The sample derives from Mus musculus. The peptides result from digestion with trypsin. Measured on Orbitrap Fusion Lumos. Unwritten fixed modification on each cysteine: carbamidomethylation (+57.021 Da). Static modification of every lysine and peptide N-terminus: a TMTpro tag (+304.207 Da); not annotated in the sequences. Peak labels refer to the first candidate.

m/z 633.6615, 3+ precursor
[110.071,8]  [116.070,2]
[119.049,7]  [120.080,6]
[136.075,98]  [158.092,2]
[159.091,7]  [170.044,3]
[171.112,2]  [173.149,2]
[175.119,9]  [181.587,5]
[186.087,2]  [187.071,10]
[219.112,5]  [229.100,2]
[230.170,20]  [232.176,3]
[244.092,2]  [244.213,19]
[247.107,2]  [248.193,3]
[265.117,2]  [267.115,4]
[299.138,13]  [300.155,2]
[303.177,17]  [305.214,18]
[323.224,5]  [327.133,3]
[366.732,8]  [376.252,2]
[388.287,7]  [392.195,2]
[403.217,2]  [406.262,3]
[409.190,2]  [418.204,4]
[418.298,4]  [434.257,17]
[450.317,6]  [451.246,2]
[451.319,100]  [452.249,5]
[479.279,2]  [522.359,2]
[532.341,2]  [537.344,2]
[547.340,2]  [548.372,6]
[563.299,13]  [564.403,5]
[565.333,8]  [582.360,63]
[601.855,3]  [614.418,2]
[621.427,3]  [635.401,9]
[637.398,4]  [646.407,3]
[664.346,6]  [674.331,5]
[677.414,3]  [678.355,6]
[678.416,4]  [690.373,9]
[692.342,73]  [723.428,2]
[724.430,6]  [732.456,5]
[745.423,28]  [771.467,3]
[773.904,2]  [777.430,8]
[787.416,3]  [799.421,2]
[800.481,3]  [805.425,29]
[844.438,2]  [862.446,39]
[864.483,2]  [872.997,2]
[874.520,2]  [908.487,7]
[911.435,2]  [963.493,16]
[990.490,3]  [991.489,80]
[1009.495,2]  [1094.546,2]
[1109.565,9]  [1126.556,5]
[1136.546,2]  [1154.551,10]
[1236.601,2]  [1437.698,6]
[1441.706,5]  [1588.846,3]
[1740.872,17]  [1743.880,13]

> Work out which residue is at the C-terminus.
K (lysine).

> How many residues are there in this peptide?
Its length is 10 residues.

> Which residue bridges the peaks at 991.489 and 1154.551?
Gap 163.062: tyrosine (Y), residue mass 163.063.

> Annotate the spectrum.
y1 (451.319), y2 (582.360), y3 (745.423), y4 (908.487), y6 (1094.546), y7^3+ (403.217), b1 (434.257), b2 (563.299), b3 (692.342), b4 (805.425), b5 (862.446), b6 (991.489), b7 (1154.551), y2-NH3 (565.333), b3-H2O (674.331), b4-H2O (787.416), b5-H2O (844.438), b7-H2O (1136.546), a1 (406.262), a3 (664.346), a4 (777.430), a6 (963.493), a7 (1126.556), LG internal (171.112), GE internal (187.071), YY-CO internal (299.138), ELG internal (300.155), YY internal (327.133), immonium Y (136.075), intact tag (305.214)

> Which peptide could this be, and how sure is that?
EEELGEYYMK [very strong, 99%]